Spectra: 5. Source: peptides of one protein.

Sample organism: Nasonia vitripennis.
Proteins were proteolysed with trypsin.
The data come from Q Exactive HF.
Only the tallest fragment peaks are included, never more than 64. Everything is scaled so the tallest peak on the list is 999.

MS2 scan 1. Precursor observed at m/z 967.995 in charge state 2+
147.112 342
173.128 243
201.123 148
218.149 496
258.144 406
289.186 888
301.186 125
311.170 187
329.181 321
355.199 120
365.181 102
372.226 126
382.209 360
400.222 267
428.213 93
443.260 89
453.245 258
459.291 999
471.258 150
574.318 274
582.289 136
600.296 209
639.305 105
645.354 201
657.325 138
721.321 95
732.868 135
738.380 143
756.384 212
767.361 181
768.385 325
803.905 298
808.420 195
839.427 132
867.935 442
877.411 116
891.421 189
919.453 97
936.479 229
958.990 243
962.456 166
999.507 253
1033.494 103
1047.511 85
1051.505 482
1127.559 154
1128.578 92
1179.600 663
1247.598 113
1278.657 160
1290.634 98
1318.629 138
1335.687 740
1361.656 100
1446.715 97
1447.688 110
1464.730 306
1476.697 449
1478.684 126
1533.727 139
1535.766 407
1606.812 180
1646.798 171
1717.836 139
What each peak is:
y1	147.11
a2	173.13
b2	201.12
y2	218.15
b3	258.14
y3	289.19
a4	301.19
b4-H2O	311.17
b4	329.18
a5	372.23
b5-H2O	382.21
b5	400.22
a6	443.26
b6-H2O	453.25
y5	459.29
b6	471.26
y6	574.32
b7-H2O	582.29
b7	600.30
b8-H2O	639.31
y7	645.35
b8	657.33
y14++	732.87
b9-H2O	738.38
b9	756.38
b16++	767.36
y15++	768.39
y16++	803.91
y8	808.42
y17++	839.43
y18++	867.94
y9-NH3	919.45
y9	936.48
p-H2O++	958.99
b11	999.51
y10-H2O	1033.49
y10	1051.51
b12	1127.56
y11	1179.60
y12	1278.66
b13	1290.63
y13	1335.69
b14	1361.66
y14-H2O	1446.72
y14	1464.73
b15	1476.70
b16	1533.73
y15	1535.77
y16	1606.81
b17	1646.80
b18	1717.84
Plausible peptides:
  SLGAAAEGVKDQYADGIAAK 99%

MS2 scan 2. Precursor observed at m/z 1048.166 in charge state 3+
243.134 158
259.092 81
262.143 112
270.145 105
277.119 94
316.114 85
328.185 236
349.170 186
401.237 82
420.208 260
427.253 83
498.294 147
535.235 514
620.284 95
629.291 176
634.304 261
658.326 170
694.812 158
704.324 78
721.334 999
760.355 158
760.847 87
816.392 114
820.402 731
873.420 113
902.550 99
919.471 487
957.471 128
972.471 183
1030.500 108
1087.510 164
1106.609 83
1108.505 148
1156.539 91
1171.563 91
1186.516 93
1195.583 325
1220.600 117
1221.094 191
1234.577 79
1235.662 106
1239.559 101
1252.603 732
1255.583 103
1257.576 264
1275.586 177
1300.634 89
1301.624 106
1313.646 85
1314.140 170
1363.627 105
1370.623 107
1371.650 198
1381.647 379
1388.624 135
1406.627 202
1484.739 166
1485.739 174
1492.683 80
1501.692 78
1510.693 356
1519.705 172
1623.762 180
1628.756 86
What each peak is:
int. LE	243.13
int. EE	259.09
y2	262.14
int. FE	277.12
int. EEG	316.11
b3	328.19
y3	349.17
y4	420.21
b4	427.25
b5	498.29
y5	535.24
y6	634.30
b6	658.33
y7	721.33
b8	816.39
y8	820.40
b9	873.42
y9	919.47
b10	972.47
y10-H2O	1030.50
b11	1087.51
b12-H2O	1156.54
y11	1195.58
y12-H2O	1234.58
y12	1252.60
b13-H2O	1257.58
b13	1275.59
y13-H2O	1363.63
y13	1381.65
b14-H2O	1388.62
b14	1406.63
y14-H2O	1492.68
b15-H2O	1501.69
y14	1510.69
b15	1519.71
y15	1623.76
Plausible peptides:
  VLDVAC[Carbamidomethyl]GTGVDSTMLLEEGFEVVSVDASDK 99%

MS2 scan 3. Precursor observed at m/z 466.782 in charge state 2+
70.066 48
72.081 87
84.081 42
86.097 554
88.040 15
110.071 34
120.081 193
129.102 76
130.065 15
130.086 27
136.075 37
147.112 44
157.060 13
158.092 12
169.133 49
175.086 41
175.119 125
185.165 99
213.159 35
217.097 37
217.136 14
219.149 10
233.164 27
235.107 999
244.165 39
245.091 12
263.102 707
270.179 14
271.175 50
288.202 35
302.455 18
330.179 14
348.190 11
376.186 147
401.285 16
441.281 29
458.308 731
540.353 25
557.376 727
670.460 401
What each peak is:
imm. V	72.08
imm. L/I	86.10
a1	88.04
imm. F	120.08
y1-NH3	158.09
y1	175.12
int. LV-CO	185.17
int. LV	213.16
a2	235.11
b2-H2O	245.09
b2	263.10
int. LVG	270.18
y2-NH3	271.18
y2	288.20
a3	348.19
b3	376.19
y3	401.29
y4-NH3	441.28
y4	458.31
y5-NH3	540.35
y5	557.38
y6	670.46
Plausible peptides:
  DFLVGLLR 99%

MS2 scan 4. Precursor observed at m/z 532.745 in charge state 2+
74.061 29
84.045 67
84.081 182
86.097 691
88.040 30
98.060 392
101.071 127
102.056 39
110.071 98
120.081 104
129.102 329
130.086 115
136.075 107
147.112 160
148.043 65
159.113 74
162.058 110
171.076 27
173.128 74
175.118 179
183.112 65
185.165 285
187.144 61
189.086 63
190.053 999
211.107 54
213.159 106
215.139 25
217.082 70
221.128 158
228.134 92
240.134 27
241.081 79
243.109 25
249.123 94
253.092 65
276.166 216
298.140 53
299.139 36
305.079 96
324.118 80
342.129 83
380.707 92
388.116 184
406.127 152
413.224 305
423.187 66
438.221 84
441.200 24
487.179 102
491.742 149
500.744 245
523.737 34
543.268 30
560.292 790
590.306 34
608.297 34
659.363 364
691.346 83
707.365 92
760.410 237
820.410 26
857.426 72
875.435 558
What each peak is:
imm. T	74.06
imm. D	88.04
imm. H	110.07
imm. F	120.08
a1	162.06
y1	175.12
int. DT-CO	189.09
b1	190.05
int. DT	217.08
b2-CH4SO	241.08
y2	276.17
b2	305.08
b3-CH4SO	342.13
y6++	380.71
b3-H2O	388.12
b3	406.13
y3	413.22
y7++	438.22
b4-CH4SO	441.20
p-CH4SO++	500.74
p-H2O++	523.74
y4-NH3	543.27
y4	560.29
y5	659.36
y6	760.41
y7-H2O	857.43
y7	875.44
Plausible peptides:
  [Acetyl]-M[Oxidation]DTVFHTR 99%

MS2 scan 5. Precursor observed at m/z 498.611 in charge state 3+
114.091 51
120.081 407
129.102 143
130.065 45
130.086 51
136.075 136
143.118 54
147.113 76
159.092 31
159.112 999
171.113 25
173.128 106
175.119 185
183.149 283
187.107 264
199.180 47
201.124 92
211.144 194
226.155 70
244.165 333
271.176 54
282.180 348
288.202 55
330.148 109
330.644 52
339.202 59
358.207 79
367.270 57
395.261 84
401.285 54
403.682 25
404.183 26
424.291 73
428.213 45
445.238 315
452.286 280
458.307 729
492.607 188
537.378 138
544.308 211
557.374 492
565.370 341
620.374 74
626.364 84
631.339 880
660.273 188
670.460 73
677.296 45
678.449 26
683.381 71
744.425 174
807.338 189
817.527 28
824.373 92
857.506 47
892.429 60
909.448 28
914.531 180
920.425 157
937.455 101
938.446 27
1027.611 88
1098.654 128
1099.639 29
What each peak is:
imm. F	120.08
imm. Y	136.08
y1	175.12
y2-NH3	271.18
y2	288.20
b5-H2O++	330.15
b5-NH3++	330.64
y3	401.29
b6-H2O++	403.68
y4	458.31
p-H2O+++	492.61
y5	557.37
y10++	626.36
b5-NH3	660.27
y6	670.46
b5	677.30
y11++	683.38
b6-NH3	807.34
y7	817.53
b6	824.37
b7-NH3	920.43
b7	937.46
Plausible peptides:
  QNYRDFLVGLLR 99%
Likely interfering peptide: SVPLALGLISVSNPK [z=3] - y1 147.11, b2 187.11, y2 244.17, y3 358.21, y4 445.24, y5 544.31, y6 631.34, y7 744.43, y8 857.51, y9 914.53, y10 1027.61, y11 1098.65

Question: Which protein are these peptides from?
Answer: Glycine N-methyltransferase (A0A7M6UCS4).

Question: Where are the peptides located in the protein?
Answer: MDTVFHTR (1-8), SLGAAAEGVKDQYADGIAAK (9-28), QNYRDFLVGLLR (42-53), DFLVGLLR (46-53), VLDVACGTGVDSTMLLEEGFEVVSVDASDK (60-89).

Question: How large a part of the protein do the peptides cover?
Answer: 24% coverage, from 70 of 294 residues.